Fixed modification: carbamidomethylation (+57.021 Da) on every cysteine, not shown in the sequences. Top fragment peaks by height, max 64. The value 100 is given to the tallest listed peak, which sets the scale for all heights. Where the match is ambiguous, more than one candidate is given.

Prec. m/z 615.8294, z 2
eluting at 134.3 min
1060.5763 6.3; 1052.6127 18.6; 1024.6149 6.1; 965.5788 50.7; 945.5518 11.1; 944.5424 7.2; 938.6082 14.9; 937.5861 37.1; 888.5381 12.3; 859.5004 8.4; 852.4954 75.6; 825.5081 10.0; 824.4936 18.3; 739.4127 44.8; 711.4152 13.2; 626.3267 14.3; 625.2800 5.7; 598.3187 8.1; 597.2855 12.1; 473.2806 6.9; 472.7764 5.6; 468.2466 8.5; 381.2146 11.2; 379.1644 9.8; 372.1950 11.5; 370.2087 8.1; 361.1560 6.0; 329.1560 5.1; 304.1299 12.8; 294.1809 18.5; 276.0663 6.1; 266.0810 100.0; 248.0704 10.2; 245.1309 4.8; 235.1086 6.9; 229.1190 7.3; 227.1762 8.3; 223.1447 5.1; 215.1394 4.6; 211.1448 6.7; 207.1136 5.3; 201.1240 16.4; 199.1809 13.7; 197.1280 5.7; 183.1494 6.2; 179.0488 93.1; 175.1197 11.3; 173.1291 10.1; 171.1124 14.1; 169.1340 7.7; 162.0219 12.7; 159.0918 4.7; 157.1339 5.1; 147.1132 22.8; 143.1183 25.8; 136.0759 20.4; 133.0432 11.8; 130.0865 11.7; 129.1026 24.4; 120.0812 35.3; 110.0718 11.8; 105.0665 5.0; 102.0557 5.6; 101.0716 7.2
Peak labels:
* 179.05 = y1 +C
* 266.08 = y2 +S
* 379.16 = y3 +L
* 329.16 = b3 +GDR
* 626.33 = b6 +PSL
* 739.41 = b7 +I
* 370.21 = b7²⁺
* 852.50 = b8 +L
* 965.58 = b9 +L
* 1052.61 = b10 +S
* 248.07 = y2-H2O
* 361.16 = y3-H2O
* 711.42 = a7
* 937.59 = a9
* 1024.61 = a10
* 173.13 = internal SL-CO
* 199.18 = internal LI-CO
* 201.12 = internal SL
* 227.18 = internal LI
* 133.04 = imm(C(cam))
Proposed sequence: GDRPSLILLSC
Certainty: 0.99
Could also be: nothing close
Modifications: only the fixed ones
Elemental formula: C52H91N15O17S
Calculated monoisotopic mass: 1229.6438 Da
Mass error: +0.4 ppm
Intensity explained: 54%
Bond coverage: 6 of 10
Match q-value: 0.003
Stretches of unproven order: G1-R3, P4-L6

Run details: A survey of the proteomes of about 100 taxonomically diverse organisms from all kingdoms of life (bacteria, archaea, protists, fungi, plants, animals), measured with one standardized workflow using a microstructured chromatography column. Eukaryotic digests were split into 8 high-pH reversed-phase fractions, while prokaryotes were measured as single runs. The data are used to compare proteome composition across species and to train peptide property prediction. Conditions of this sample: organism: Gallus gallus; fraction: high-pH fraction 7. The proteins had been digested by trypsin. Data were collected with HCD fragmentation on Q Exactive.